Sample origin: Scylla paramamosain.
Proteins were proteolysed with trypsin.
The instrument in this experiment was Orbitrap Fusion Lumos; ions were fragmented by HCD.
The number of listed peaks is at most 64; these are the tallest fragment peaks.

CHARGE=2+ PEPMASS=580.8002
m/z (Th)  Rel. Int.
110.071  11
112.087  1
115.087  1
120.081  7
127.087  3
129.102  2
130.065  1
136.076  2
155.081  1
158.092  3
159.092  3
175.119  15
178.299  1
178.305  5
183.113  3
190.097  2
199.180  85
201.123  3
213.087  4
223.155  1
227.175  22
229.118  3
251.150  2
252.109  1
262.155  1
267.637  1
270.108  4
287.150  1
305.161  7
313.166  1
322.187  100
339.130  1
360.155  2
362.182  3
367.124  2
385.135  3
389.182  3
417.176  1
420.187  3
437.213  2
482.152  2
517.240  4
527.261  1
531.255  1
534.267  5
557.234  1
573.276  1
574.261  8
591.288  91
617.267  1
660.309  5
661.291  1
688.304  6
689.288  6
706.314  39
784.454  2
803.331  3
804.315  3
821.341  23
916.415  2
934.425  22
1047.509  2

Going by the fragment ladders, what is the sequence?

The precursor's neutral mass is 1159.586 Da, given m/z 580.8002 and charge 2+.

y ions in order from the C-terminus, measured from water plus a proton (19.018):
y1 175.119: +156.101 = R
y2 322.187: +147.068 = F
y3 437.213: +115.026 = D
y4 534.267: +97.054 = P
y5 591.288: +57.021 = G
y6 706.314: +115.026 = a gap consistent with D
y7 821.341: +115.027 = D
y8 934.425: +113.084 = L/I
y9 1047.509: +113.084 = L/I
End of the y ladder to MH+: 113.08 = L/I

Together the steps give LLLD[115.026]GPDFR, with each open stretch written as its mass. L stands for leucine or isoleucine, which have the same mass.

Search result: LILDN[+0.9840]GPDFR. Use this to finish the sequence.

- N[+0.9840]: calculated 115.027, observed 115.026
The peptide's calculated mass is 1159.587 Da.

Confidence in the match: 0.99
Fragment matches: 112.087 imm. R-NH3; 120.081 imm. F; 127.087 GP-CO internal; 155.081 GP internal; 158.092 y1-NH3; 175.119 y1; 199.180 a2; 201.123 LD-CO internal; 213.087 PD internal; 227.175 b2; 229.118 LD internal; 270.108 N[+0.9840]GP internal; 305.161 y2-NH3; 322.187 y2; 360.155 PDF internal; 385.135 DN[+0.9840]GP internal; 417.176 GPDF internal; 420.187 y3-NH3; 437.213 y3; 517.240 y4-NH3; 534.267 y4; 573.276 y5-H2O; 574.261 y5-NH3; 591.288 y5; 688.304 y6-H2O; 689.288 y6-NH3; 706.314 y6; 803.331 y7-H2O; 804.315 y7-NH3; 821.341 y7; 916.415 y8-H2O; 934.425 y8; 1047.509 y9